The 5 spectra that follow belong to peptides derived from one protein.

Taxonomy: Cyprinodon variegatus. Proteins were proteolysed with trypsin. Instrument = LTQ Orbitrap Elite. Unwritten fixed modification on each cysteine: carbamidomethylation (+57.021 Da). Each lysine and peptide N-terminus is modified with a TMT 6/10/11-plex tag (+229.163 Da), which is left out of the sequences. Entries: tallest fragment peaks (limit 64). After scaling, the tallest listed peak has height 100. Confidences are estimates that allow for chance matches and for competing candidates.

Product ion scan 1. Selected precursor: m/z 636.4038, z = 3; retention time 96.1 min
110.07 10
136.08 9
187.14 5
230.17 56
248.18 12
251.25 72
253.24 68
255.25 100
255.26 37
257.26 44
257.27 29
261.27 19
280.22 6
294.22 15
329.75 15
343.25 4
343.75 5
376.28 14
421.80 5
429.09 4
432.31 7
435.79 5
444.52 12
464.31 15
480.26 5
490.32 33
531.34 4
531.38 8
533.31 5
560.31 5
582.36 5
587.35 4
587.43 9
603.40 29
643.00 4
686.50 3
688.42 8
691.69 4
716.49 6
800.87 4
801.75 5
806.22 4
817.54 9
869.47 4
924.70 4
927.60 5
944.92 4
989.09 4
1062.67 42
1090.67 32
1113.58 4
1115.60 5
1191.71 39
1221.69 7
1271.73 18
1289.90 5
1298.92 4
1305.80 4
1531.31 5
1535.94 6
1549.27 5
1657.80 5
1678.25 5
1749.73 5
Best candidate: KVPSGYTIINK
P(correct): 0.99
What each peak is: [(136.08, "imm. Y"), (230.17, "tag ion"), (294.22, "b1 2+"), (343.75, "b2 2+"), (376.28, "y1"), (435.79, "b4 2+"), (464.31, "b5 2+"), (490.32, "y2"), (587.35, "b7-H2O 2+"), (587.43, "b1"), (603.40, "y3"), (686.50, "b2"), (716.49, "y4"), (817.54, "y5"), (927.60, "b5"), (1062.67, "a6"), (1090.67, "b6"), (1191.71, "b7")]

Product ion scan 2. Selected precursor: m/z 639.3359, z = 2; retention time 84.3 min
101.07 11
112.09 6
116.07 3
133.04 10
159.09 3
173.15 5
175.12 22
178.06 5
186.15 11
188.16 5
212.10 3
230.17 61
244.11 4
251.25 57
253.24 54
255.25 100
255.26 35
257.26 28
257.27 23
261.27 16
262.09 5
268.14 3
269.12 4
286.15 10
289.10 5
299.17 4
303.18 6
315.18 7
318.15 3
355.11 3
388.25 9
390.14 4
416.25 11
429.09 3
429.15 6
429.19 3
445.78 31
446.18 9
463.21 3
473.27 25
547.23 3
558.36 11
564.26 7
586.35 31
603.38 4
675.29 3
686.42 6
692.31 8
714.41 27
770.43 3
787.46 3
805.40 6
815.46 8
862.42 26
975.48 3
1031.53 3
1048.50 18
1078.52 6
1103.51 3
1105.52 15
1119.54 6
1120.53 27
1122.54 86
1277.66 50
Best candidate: WGLQTCQR
P(correct): 0.99
What each peak is: [(101.07, "imm. Q"), (112.09, "imm. R-NH3"), (133.04, "imm. C(cam)"), (159.09, "imm. W"), (175.12, "y1"), (230.17, "tag ion"), (286.15, "y2-NH3"), (299.17, "int. GLQ"), (303.18, "y2"), (388.25, "a1"), (390.14, "int. QTC"), (416.25, "b1"), (446.18, "y3-NH3"), (463.21, "y3"), (473.27, "b2"), (547.23, "y4-NH3"), (558.36, "a3"), (564.26, "y4"), (586.35, "b3"), (675.29, "y5-NH3"), (686.42, "a4"), (692.31, "y5"), (714.41, "b4"), (787.46, "a5"), (805.40, "y6"), (815.46, "b5"), (862.42, "y7"), (975.48, "b6"), (1277.66, "parent")]

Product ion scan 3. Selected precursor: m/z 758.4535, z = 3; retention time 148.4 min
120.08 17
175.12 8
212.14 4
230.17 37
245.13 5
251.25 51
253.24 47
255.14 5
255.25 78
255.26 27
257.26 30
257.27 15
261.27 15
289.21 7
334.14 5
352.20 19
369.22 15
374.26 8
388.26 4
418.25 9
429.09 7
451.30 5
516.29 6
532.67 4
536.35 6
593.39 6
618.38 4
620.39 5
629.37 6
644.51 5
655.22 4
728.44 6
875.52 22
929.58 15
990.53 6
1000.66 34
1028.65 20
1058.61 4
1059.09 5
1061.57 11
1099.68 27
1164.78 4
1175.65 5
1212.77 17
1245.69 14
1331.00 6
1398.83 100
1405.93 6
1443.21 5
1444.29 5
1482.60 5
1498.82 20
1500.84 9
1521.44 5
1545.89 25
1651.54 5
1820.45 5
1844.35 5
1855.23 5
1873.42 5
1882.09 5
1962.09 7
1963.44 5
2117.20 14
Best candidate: STKPGVAIADFVIFPPR
P(correct): 0.99
What each peak is: [(120.08, "imm. F"), (175.12, "y1"), (230.17, "tag ion"), (245.13, "int. FP"), (255.14, "y2-NH3"), (289.21, "a1"), (334.14, "int. ADF"), (352.20, "y3-NH3"), (369.22, "y3"), (388.26, "b3 2+"), (418.25, "b2"), (516.29, "y4"), (629.37, "y5"), (728.44, "y6"), (875.52, "y7"), (929.58, "b5"), (990.53, "y8"), (1000.66, "a6"), (1028.65, "b6"), (1061.57, "y9"), (1099.68, "b7"), (1212.77, "b8"), (1245.69, "y11"), (1398.83, "b10"), (1498.82, "y14"), (1545.89, "b11")]

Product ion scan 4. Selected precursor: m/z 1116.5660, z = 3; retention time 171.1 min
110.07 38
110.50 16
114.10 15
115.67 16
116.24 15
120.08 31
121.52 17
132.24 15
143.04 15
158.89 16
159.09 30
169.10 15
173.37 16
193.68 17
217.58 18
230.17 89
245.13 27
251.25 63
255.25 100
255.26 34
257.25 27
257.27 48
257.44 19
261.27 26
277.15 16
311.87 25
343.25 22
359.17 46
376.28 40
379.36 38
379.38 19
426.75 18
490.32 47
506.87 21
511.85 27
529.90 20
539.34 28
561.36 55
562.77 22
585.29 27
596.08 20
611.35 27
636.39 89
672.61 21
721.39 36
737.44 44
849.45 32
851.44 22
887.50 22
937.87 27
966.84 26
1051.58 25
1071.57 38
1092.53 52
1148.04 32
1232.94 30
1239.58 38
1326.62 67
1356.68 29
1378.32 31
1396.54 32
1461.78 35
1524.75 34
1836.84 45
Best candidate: LFACQQDFSPFNVVAWHGNYTPYK
P(correct): 0.99
What each peak is: [(110.07, "imm. H"), (120.08, "imm. F"), (159.09, "imm. W"), (230.17, "tag ion"), (343.25, "b1"), (359.17, "int. PFN"), (376.28, "y1"), (490.32, "b2"), (539.34, "y2"), (561.36, "b3"), (636.39, "y3"), (721.39, "b4"), (737.44, "y4"), (849.45, "b5"), (1071.57, "y7"), (1092.53, "b7"), (1239.58, "b8"), (1326.62, "b9")]

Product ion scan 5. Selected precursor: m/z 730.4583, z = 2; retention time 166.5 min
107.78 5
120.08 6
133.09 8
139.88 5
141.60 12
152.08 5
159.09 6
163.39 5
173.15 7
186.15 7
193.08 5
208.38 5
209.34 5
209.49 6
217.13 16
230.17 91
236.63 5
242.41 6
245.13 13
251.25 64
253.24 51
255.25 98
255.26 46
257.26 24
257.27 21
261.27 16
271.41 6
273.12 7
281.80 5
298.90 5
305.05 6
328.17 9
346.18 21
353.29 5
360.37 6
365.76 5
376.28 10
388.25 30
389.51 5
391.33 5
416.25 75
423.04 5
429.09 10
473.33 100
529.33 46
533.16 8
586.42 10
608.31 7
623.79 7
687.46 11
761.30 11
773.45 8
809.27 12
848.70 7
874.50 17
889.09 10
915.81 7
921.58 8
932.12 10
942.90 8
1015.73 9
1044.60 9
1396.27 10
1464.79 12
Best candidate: WLPFTIPK
P(correct): 0.99
What each peak is: [(120.08, "imm. F"), (159.09, "imm. W"), (230.17, "tag ion"), (328.17, "int. PFT-H2O"), (346.18, "int. PFT"), (376.28, "y1"), (388.25, "a1"), (416.25, "b1"), (473.33, "y2"), (529.33, "b2"), (586.42, "y3"), (687.46, "y4"), (773.45, "b4"), (874.50, "b5")]

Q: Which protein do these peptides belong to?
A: Homogentisate 1,2-dioxygenase (A0A3Q2CKA6).

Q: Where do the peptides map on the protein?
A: WLPFTIPK (97-104), KVPSGYTIINK (238-248), LFACQQDFSPFNVVAWHGNYTPYK (253-276), STKPGVAIADFVIFPPR (305-321), WGLQTCQR (411-418).

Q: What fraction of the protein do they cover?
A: 15% of the sequence (68 out of 443 residues).